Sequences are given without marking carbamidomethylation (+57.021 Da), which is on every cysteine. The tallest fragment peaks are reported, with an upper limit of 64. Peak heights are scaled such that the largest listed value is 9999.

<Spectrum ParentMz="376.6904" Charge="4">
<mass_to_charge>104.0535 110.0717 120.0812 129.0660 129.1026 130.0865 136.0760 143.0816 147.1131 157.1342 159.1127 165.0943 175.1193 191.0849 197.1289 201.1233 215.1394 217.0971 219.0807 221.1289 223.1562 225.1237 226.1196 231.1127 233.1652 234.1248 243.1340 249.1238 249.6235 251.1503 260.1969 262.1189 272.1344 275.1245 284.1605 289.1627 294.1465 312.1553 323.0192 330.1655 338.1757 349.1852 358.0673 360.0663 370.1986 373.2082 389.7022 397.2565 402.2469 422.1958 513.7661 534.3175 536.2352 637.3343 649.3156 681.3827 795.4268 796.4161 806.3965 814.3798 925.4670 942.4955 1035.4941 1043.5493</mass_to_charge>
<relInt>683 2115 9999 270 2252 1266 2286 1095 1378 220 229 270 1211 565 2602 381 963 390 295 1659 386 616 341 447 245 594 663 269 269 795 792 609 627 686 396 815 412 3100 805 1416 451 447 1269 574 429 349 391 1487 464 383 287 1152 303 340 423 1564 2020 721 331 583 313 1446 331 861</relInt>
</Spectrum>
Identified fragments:
147.1131 y1
260.1969 y2
397.2565 y3
534.3175 y4
681.3827 y5
795.4268 y6
942.4955 y7
1043.5493 y8
243.1340 b2
330.1655 b3
129.1026 y1-H2O
130.0865 y1-NH3
389.7022 y6-NH3 2+
925.4670 y7-NH3
513.7661 y8-NH3 2+
225.1237 b2-H2O
312.1553 b3-H2O
215.1394 a2
191.0849 int SM-CO
201.1233 int LS
219.0807 int SM
221.1289 int TF-CO
223.1562 int HL-CO
231.1127 int TF-H2O
234.1248 int FN-CO
249.1238 int TF
251.1503 int HL
262.1189 int FN
275.1245 int HH
422.1958 int FHH
536.2352 int NFHH
104.0535 immonium M
110.0717 immonium H
120.0812 immonium F
Possible peptides:
1. ELSMTFNFHHLK (99%)
Modifications: none
Chemical formula: C69H102N18O18S
Monoisotopic mass: 1502.7340 Da
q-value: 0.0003
Order not shown by the fragments: E1-L2

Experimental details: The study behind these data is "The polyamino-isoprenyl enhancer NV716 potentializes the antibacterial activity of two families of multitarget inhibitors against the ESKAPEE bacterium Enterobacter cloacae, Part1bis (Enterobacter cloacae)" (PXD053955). Organism(s): Enterobacter cloacae. Conditions of this sample: strain: ATCC 23355; material: cell lysate; extract: streptavidin enrichment of click-labelled proteins. Proteins were digested with trypsin. Instrument = Q Exactive Plus. Processing: isotope clusters collapsed and converted to charge 1; other peaks left as measured.